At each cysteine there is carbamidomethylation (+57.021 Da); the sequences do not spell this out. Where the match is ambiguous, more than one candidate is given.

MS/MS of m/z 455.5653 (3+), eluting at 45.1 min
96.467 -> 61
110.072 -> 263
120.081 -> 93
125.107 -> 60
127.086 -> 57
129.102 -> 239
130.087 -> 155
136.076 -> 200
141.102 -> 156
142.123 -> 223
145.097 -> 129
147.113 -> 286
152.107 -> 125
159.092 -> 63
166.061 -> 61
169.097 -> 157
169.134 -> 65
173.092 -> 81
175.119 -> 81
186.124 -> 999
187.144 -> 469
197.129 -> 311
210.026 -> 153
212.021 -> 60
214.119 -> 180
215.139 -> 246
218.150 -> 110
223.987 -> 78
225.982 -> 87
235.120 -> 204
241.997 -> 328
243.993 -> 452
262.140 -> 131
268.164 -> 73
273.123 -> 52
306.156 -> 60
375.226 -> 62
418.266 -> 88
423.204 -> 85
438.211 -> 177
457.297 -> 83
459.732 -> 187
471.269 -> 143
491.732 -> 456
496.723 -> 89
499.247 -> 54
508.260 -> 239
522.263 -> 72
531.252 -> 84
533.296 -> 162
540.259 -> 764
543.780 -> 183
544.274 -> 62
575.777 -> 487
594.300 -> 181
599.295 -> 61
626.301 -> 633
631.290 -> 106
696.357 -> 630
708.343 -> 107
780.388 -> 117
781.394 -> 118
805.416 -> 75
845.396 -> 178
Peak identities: [(540.259, "y8++"), (626.301, "y10++"), (575.777, "y9++"), (187.144, "a2"), (491.732, "y7++"), (197.129, "b2-H2O"), (147.113, "y1"), (110.072, "imm(H)"), (215.139, "b2"), (508.260, "y8-CH4SO++"), (129.102, "y1-H2O"), (235.120, "int(PH)"), (459.732, "y7-CH4SO++"), (543.780, "y9-CH4SO++"), (594.300, "y10-CH4SO++"), (845.396, "y6"), (169.097, "int(AP)"), (141.102, "int(AP-CO)"), (130.087, "y1-NH3"), (262.140, "y2"), (145.097, "int(TA-CO)"), (781.394, "y6-CH4SO"), (708.343, "y5"), (423.204, "y6++"), (531.252, "y8-H2O++"), (173.092, "int(TA)"), (268.164, "b3-H2O"), (522.263, "y4"), (159.092, "imm(W)"), (375.226, "y3"), (306.156, "int(APH)")]
Proposed sequence: LTAPHHWM[Oxidation]LDK
ID confidence: very strong, 99%
Calculated monoisotopic mass: 1363.6707 Da
Precursor error: +2.5 ppm
Cleavages seen: 10 of 10
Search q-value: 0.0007
From protein: Small ribosomal subunit protein eS4 (WBGene00272273, A0A2A6B4I6)
Residues: 12-22
Species: Pristionchus pacificus
Neutral mass: 1363.674 Da
Stretches of unproven order: none

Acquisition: Species in the dataset: Caenorhabditis briggsae and Pristionchus pacificus. The sample: material: whole animals (gravid adults); genotype: wild type; treatment: IgG control (rabbit IgG); time: adult; extract: immunoprecipitation. Proteins were proteolysed with trypsin. Acquisition: HCD on Q Exactive Plus.